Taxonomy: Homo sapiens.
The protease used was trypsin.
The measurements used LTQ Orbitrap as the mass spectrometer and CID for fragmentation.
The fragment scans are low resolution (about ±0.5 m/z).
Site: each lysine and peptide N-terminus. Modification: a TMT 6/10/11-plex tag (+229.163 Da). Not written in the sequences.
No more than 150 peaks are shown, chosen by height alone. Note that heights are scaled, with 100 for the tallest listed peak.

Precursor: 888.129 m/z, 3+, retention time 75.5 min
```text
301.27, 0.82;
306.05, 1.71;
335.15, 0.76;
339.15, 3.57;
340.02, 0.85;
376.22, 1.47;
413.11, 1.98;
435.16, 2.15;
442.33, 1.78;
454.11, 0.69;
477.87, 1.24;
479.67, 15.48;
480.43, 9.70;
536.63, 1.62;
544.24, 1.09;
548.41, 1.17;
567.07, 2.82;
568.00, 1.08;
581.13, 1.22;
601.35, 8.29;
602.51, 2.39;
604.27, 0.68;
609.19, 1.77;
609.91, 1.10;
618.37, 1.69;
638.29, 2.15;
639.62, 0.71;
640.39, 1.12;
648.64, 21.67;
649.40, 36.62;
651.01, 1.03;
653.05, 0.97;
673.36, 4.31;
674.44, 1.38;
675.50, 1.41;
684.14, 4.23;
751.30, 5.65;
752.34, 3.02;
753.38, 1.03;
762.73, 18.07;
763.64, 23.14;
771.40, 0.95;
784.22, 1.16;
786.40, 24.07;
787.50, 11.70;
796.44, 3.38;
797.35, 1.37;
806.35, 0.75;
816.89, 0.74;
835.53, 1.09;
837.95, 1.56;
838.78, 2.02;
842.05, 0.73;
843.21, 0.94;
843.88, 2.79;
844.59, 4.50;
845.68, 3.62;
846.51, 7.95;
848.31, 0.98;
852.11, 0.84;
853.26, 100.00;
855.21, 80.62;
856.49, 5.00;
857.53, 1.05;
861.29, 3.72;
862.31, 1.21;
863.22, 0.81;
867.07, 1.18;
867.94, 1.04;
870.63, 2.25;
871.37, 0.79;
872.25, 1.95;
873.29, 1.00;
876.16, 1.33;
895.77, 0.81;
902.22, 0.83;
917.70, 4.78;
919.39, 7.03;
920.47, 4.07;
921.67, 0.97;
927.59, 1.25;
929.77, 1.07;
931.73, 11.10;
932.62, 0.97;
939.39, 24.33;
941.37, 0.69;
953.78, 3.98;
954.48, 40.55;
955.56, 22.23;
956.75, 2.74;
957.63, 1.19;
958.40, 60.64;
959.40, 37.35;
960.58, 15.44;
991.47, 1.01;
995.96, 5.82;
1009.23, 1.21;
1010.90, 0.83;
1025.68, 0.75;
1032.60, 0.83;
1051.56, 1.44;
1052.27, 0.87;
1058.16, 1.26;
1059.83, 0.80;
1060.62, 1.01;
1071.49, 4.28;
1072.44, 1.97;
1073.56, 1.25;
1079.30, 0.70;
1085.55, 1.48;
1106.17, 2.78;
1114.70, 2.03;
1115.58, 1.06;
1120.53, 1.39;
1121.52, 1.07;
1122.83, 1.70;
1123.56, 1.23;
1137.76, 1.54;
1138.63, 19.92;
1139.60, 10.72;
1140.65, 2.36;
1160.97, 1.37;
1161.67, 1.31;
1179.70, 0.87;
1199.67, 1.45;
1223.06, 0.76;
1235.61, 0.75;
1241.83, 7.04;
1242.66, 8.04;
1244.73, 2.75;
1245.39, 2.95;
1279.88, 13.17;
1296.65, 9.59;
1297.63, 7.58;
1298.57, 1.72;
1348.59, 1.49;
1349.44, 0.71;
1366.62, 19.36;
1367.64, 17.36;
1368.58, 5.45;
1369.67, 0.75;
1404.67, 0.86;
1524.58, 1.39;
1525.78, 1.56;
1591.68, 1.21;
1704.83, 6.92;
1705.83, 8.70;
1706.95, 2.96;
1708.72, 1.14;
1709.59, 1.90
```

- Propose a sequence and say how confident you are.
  {"AGSVELPAPSPMPQLPPDTLEMR": "near certain, 99%"}

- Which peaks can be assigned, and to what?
  y_3 (435.16), y_8^2+ (479.67), y_11^2+ (648.64), b_5 (673.36), b_5 isotope (674.44), y_13^2+ (762.73), b_6 (786.40), b_6 isotope (787.50), b_14^2+ (796.44), b_15-18^2+ (843.88), b_15^2+ (853.26), y_15^2+ (855.21), y_7 (861.29), y_7 isotope (862.31), y_17^2+ (939.39), b_8 (954.48), b_8 isotope (955.56), y_8 (958.40), y_8 isotope (959.40), y_18^2+ (995.96), y_9 (1071.49), y_9 isotope (1072.44), b_20^2+ (1114.70), b_10 (1138.63), b_10 isotope (1139.60), b_22^2+ (1244.73), y_11 (1296.65), y_11 isotope (1297.63), b_12 (1366.62), b_12 isotope (1367.64), b_15 (1704.83), b_15 isotope (1705.83)

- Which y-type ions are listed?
  y3, y7, y8, y9, y11, y13, y15, y17 and y18.